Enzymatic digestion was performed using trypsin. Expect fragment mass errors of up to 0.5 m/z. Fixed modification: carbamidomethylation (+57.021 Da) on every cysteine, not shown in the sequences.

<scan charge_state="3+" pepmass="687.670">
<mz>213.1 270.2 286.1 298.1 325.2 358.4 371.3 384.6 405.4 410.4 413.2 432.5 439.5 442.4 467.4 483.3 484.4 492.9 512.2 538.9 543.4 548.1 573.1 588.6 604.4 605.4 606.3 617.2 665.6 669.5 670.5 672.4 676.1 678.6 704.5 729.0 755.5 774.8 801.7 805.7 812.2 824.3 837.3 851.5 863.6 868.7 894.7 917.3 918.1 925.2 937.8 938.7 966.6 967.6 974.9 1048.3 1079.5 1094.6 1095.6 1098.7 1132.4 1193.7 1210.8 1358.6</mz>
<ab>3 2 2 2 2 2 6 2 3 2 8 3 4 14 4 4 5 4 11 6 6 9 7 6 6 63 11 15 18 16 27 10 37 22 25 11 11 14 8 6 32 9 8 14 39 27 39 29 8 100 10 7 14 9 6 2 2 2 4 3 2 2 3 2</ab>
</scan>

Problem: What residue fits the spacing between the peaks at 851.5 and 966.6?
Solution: The peaks are 115.1 apart, matching aspartate (D) with residue mass 115.0.

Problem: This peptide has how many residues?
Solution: Its length is 17 residues.

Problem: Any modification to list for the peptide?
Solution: Yes, namely a heavy SILAC label on K6 and a heavy SILAC label on R17.

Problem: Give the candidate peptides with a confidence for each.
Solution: {"WSNGDK[Label:13C(6)15N(2)]VTAQDFVYAWR[Label:13C(6)15N(4)]": 0.99}

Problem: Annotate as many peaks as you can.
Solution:
  442.4 y3
  605.4 y4
  704.5 y5
  851.5 y6
  966.6 y7
  1094.6 y8
  548.1 y8++
  894.7 y15++
  937.8 y16++
  1095.6 b10
  729.0 b13++
  538.9 y8-H2O++
  543.4 b5-NH3
  670.5 b12-H2O++
  801.7 b14-H2O++
  606.3 y4 isotope

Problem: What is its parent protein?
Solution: Uncharacterized protein (NWMN_0860, A0A0H3K7T7), residues 104 to 120.